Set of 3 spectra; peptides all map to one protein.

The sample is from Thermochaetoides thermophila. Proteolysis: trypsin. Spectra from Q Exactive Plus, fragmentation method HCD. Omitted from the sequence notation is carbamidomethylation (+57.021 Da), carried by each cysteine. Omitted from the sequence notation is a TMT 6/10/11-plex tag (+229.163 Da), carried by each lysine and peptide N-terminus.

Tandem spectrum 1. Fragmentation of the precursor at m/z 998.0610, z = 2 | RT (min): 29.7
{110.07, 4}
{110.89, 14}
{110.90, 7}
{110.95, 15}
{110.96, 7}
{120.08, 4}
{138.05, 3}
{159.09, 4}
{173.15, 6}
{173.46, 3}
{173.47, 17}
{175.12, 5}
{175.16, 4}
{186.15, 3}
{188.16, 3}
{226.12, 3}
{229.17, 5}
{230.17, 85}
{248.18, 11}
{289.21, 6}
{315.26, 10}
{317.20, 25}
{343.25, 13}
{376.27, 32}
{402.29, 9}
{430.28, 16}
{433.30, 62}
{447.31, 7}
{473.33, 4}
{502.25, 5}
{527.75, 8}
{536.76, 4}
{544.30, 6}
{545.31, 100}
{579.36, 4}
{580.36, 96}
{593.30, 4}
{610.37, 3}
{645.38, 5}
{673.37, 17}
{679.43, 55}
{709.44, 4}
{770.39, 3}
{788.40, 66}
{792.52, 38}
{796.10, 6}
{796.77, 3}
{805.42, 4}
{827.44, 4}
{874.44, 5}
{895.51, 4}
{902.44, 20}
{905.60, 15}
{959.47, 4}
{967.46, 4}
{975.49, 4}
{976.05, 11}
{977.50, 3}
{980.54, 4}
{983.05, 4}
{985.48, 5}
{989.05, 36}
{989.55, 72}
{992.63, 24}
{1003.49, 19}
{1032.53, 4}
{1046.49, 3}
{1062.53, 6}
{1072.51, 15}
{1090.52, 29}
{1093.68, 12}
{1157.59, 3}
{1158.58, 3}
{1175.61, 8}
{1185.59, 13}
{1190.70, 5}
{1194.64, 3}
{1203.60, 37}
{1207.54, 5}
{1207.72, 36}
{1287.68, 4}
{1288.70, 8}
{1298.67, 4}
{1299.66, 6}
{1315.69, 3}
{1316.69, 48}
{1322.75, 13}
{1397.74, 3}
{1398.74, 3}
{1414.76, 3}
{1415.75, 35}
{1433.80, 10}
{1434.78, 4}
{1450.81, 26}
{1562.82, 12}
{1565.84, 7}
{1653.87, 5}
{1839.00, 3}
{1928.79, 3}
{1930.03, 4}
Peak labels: 376.27 y1 | 433.30 y2 | 580.36 y3 | 679.43 y4 | 792.52 y5 | 905.60 y6 | 992.63 y7 | 1093.68 y8 | 1207.72 y9 | 1322.75 y10 | 1450.81 y11 | 1565.84 y12 | 317.20 b1 | 430.28 b2 | 545.31 b3 | 673.37 b4 | 788.40 b5 | 902.44 b6 | 1003.49 b7 | 1090.52 b8 | 1203.60 b9 | 1316.69 b10 | 1415.75 b11 | 1562.82 b12 | 1190.70 y9-NH3 | 770.39 b5-H2O | 985.48 b7-H2O | 1072.51 b8-H2O | 1185.59 b9-H2O | 1298.67 b10-H2O | 1299.66 b10-NH3 | 1397.74 b11-H2O | 1398.74 b11-NH3 | 289.21 a1 | 402.29 a2 | 645.38 a4 | 874.44 a6 | 975.49 a7 | 1062.53 a8 | 1175.61 a9 | 1288.70 a10 | 989.05 p-H2O 2+ | 989.55 p-NH3 2+ | 120.08 immonium F | 230.17 cleaved tag
Peptide call: SLDQDNTSLLVFGK
Match probability: 0.99
Looks chimeric with: IPQSFGIEADVYAK, 2+, precursor 998.56. Ions: 447.31 y2 | 610.37 y3 | 709.44 y4 | 895.51 y6 | 1287.68 b10 | 1653.87 y13

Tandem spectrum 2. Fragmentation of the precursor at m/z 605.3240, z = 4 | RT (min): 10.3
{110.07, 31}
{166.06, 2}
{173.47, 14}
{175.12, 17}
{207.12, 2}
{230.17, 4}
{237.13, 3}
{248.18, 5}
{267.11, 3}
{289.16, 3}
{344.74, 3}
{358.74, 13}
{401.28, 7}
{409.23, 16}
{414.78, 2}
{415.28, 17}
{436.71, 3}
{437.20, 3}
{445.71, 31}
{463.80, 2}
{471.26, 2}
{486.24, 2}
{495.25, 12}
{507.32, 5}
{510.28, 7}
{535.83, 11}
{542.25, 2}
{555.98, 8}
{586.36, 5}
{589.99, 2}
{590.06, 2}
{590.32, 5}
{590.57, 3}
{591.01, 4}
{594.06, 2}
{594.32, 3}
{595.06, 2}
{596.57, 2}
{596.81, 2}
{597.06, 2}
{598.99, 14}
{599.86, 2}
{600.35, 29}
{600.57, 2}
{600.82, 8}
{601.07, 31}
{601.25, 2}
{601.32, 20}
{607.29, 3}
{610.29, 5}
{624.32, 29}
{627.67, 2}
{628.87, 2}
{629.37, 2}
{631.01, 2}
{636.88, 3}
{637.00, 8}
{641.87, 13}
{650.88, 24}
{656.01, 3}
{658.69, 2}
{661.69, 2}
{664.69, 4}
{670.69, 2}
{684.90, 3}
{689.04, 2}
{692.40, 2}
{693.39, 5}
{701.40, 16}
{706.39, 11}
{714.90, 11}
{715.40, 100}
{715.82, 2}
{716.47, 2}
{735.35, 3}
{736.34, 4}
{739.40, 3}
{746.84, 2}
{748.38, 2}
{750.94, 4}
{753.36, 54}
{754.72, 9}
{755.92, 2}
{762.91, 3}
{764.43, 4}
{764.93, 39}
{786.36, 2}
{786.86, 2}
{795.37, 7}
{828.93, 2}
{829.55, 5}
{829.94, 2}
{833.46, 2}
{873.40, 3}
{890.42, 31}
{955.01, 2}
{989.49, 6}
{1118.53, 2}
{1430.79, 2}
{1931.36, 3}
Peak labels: 175.12 y1 | 409.23 y3 | 510.28 y4 | 624.32 y5 | 753.36 y6 | 890.42 y7 | 445.71 y7 2+ | 989.49 y8 | 495.25 y8 2+ | 1118.53 y9 | 610.29 y10 2+ | 746.84 y13 2+ | 795.37 y14 2+ | 716.47 b2 | 358.74 b2 2+ | 829.55 b3 | 415.28 b3 2+ | 463.80 b4 2+ | 507.32 b5 2+ | 535.83 b6 2+ | 600.35 b7 2+ | 650.88 b8 2+ | 715.40 b9 2+ | 764.93 b10 2+ | 833.46 b11 2+ | 555.98 b11 3+ | 598.99 b12 3+ | 955.01 b13 2+ | 637.00 b13 3+ | 670.69 b14 3+ | 607.29 y5-NH3 | 735.35 y6-H2O | 873.40 y7-NH3 | 436.71 y7-H2O 2+ | 437.20 y7-NH3 2+ | 486.24 y8-H2O 2+ | 786.36 y14-H2O 2+ | 786.86 y14-NH3 2+ | 641.87 b8-H2O 2+ | 706.39 b9-H2O 2+ | 755.92 b10-H2O 2+ | 600.82 p-H2O 4+ | 601.07 p-NH3 4+ | 237.13 int VH | 267.11 int HE | 601.25 int PSGETE | 110.07 immonium H | 230.17 cleaved tag | 601.32 p-NH3 4+ 13C
Peptide call: KELPSGETEVHENTPHR
Match probability: 0.99

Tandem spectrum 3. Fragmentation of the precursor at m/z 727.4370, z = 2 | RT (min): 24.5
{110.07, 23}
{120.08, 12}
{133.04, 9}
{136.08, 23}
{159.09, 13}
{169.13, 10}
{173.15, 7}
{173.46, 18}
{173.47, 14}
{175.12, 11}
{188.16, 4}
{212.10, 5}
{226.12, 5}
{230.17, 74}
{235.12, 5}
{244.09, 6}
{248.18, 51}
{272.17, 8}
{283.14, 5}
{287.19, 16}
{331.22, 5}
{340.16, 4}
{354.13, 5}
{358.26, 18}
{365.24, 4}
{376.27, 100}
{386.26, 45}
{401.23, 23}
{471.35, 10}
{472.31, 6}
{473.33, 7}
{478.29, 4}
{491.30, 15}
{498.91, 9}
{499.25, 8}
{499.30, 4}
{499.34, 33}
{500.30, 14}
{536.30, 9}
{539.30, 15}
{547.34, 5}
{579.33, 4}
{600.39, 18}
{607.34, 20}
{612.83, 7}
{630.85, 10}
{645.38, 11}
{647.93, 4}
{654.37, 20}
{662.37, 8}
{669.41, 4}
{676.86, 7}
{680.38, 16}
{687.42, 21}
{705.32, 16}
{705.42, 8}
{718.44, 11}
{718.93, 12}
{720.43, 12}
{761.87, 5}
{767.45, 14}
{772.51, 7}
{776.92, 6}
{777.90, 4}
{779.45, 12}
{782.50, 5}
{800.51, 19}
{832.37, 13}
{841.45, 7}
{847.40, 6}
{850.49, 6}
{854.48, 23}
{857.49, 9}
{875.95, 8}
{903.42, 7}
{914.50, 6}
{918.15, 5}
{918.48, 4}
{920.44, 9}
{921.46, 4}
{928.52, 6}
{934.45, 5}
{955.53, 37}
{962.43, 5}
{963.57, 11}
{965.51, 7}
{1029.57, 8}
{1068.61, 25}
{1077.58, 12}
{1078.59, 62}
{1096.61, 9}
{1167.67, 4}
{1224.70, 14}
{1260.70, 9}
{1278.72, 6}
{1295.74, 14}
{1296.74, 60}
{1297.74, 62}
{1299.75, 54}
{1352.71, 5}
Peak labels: 376.27 y1 | 491.30 y2 | 654.37 y3 | 767.45 y4 | 854.48 y5 | 955.53 y6 | 1068.61 y7 | 287.19 b1 | 386.26 b2 | 499.34 b3 | 600.39 b4 | 687.42 b5 | 800.51 b6 | 963.57 b7 | 1078.59 b8 | 669.41 b5-H2O | 782.50 b6-H2O | 358.26 a2 | 471.35 a3 | 772.51 a6 | 718.44 p-H2O 2+ | 136.08 immonium Y | 230.17 cleaved tag | 718.93 p-H2O 2+ 13C
Peptide call: GVITSLYDK
Match probability: 0.99

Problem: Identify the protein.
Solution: Alpha-mannosidase (CTHT_0067100, G0SGP6, Chaetomium thermophilum).

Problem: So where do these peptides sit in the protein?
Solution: SLDQDNTSLLVFGK (480-493), GVITSLYDK (732-740), KELPSGETEVHENTPHR (780-796).

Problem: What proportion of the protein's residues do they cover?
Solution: Residue count: 40 covered of 1079 total (4%).